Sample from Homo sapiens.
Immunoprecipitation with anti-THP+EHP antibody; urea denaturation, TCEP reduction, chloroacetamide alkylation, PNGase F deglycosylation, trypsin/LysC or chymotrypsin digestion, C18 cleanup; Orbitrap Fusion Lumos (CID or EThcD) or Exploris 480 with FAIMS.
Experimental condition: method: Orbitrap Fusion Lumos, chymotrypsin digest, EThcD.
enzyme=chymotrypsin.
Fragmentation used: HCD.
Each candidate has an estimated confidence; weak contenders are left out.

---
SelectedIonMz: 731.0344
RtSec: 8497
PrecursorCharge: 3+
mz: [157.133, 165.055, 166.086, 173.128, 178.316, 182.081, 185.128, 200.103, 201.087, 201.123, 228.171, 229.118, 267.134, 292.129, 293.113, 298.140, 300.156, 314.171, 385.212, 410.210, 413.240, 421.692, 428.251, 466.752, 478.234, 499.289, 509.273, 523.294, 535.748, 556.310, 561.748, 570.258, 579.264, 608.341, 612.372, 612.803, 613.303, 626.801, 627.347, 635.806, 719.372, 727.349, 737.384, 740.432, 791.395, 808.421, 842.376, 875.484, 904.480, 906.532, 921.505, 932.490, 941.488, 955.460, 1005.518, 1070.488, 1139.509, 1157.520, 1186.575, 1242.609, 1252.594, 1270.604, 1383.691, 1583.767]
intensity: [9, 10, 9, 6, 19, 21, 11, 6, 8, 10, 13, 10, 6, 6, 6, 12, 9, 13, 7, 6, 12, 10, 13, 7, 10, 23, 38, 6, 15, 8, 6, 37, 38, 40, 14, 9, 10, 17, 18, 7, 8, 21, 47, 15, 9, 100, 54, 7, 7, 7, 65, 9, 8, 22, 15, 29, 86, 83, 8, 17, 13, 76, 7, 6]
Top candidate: DNNRNLDLDSIIAEVKAQY
Match confidence: 0.90
Formula: C93H151N27O34
Intensity explained: 83%
Cleavages seen: 12 of 18
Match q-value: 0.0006
Neutral mass: 2190.081 Da
Specificity: one end was not made by the enzyme
Peaks accounted for:
182.081 → y1
509.273 → y4
608.341 → y5
737.384 → y6
808.421 → y7
921.505 → y8
727.349 → b6
842.376 → b7
421.692 → b7^2
955.460 → b8
478.234 → b8^2
1070.488 → b9
535.748 → b9^2
1157.520 → b10
579.264 → b10^2
1270.604 → b11
635.806 → b11^2
1383.691 → b12
1583.767 → b14
941.488 → b17^2
1005.518 → b18^2
292.129 → y2-18
293.113 → y2-17
719.372 → y6-18
791.395 → y7-17
904.480 → y8-17
1139.509 → b10-18
570.258 → b10-18^2
1252.594 → b11-18
626.801 → b11-18^2
932.490 → b17-18^2
1242.609 → a11
157.133 → internal IA-28
173.128 → internal SI-28
185.128 → internal IA
200.103 → internal AQ
201.087 → internal AE
201.123 → internal SI
228.171 → internal VK
229.118 → internal LD
300.156 → internal AEV
314.171 → internal IAE
413.240 → internal IAEV
428.251 → internal AEVK